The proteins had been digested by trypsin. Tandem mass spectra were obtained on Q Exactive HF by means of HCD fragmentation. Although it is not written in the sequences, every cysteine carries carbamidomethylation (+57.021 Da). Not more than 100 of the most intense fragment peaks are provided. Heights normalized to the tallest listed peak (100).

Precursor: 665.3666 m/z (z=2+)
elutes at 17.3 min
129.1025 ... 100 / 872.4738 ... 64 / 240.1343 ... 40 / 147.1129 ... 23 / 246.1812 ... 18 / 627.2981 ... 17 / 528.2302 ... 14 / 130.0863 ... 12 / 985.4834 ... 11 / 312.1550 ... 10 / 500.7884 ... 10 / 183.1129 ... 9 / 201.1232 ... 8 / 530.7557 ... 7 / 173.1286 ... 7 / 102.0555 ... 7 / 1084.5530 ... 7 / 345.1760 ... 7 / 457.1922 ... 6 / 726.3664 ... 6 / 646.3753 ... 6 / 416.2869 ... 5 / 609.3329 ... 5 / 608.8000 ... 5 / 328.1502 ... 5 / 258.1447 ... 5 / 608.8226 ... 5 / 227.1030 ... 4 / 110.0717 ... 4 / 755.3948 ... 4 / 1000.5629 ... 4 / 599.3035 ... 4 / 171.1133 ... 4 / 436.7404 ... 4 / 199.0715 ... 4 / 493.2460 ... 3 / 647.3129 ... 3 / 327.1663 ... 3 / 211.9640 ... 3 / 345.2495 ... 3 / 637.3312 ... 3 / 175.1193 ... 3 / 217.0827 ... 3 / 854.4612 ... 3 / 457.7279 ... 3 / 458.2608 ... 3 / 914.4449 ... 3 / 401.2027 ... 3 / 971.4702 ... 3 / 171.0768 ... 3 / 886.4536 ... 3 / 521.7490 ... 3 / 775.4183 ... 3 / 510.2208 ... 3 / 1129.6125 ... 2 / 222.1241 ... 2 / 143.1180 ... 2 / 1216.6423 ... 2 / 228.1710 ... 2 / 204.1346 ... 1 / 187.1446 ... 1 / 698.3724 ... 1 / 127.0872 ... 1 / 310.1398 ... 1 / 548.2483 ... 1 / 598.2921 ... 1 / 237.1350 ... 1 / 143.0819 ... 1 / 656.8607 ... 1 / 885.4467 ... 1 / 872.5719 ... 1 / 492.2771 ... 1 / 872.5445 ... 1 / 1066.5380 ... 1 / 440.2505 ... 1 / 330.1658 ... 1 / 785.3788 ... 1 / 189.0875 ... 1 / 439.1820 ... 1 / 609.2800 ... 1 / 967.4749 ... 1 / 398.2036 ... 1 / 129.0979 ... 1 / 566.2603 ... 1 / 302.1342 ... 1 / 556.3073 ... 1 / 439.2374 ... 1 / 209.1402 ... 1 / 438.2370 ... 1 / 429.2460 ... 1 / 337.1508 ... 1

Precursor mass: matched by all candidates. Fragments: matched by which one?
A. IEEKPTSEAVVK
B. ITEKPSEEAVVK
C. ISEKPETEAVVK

C = ISEKPETEAVVK. The b and y ions that match come to 12 for A, 11 for B and 21 for C.

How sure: near certain
Peak annotations:
* 147.1129 = y1
* 246.1812 = y2
* 345.2495 = y3
* 416.2869 = y4
* 646.3753 = y6
* 775.4183 = y7
* 872.4738 = y8
* 436.7404 = y8 2+
* 1000.5629 = y9
* 500.7884 = y9 2+
* 1129.6125 = y10
* 1216.6423 = y11
* 608.8226 = y11 2+
* 201.1232 = b2
* 330.1658 = b3
* 458.2608 = b4
* 914.4449 = b8
* 457.7279 = b8 2+
* 985.4834 = b9
* 493.2460 = b9 2+
* 1084.5530 = b10
* 129.1025 = y1-H2O
* 130.0863 = y1-NH3
* 228.1710 = y2-H2O
* 854.4612 = y8-H2O
* 492.2771 = y9-NH3 2+
* 556.3073 = y10-H2O 2+
* 183.1129 = b2-H2O
* 312.1550 = b3-H2O
* 440.2505 = b4-H2O
* 967.4749 = b9-H2O
* 1066.5380 = b10-H2O
* 173.1286 = a2
* 886.4536 = a8
* 143.1180 = internal AV-CO
* 171.1133 = internal AV
* 189.0875 = internal SE-CO
* 199.0715 = internal SE-H2O
* 217.0827 = internal SE
* 227.1030 = internal PE
* 240.1343 = internal EK-H2O
* 258.1447 = internal EK
* 302.1342 = internal TEA
* 310.1398 = internal PET-H2O
* 327.1663 = internal SEK-H2O
* 328.1502 = internal PET
* 345.1760 = internal SEK
* 401.2027 = internal TEAV
* 457.1922 = internal PETE
* 528.2302 = internal PETEA
* 627.2981 = internal PETEAV
* 102.0555 = immonium E